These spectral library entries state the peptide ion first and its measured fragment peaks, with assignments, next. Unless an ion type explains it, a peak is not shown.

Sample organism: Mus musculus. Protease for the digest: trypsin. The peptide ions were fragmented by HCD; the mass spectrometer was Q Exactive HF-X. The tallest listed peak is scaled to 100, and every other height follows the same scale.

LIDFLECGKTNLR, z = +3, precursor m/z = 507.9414
{120.0810, 17} Imm-F
{199.1806, 100} a2
{227.1755, 25} b2
{376.1871, 3} int. IDF
{503.2949, 4} y4
{517.2750, 4} y9++
{648.3217, 6} y11++
{688.4125, 5} y6
{791.4178, 10} y7
{920.4625, 9} y8
{1033.5393, 4} y9
Confidence: 99%